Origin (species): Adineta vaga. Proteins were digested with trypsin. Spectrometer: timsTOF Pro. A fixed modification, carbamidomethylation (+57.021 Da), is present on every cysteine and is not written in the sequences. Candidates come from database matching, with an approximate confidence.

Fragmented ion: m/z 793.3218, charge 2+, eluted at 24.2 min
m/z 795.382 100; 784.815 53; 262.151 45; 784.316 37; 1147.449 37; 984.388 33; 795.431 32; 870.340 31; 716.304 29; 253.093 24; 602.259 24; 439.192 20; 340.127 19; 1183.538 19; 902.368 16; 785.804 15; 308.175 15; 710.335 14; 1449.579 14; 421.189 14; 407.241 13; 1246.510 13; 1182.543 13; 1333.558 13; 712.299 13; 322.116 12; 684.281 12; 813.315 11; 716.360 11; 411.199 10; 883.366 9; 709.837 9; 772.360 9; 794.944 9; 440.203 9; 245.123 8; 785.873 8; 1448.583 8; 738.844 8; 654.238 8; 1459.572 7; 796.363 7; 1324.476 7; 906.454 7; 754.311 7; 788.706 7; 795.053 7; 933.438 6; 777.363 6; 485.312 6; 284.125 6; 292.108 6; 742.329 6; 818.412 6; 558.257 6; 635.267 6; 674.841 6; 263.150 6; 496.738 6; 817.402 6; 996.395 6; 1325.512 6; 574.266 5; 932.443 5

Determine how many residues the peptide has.
Residues: 13.

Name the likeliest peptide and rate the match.
HDSVYNGEFCDSR 99%

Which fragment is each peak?
245.123 is y2-NH3; 253.093 is b2; 262.151 is y2; 322.116 is b3-H2O; 340.127 is b3; 411.199 is a4; 421.189 is b4-H2O; 439.192 is b4; 574.266 is a5; 602.259 is b5; 654.238 is b11-NH3^2; 684.281 is y5; 716.304 is b6; 784.316 is prec-H2O^2; 784.815 is prec-NH3^2; 813.315 is y6; 870.340 is y7; 902.368 is b8; 984.388 is y8; 1147.449 is y9; 1246.510 is y10; 1324.476 is b11; 1333.558 is y11; 1448.583 is y12; 1449.579 is y12 13C

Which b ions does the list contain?
b2, b3, b4, b5, b6, b8 and b11.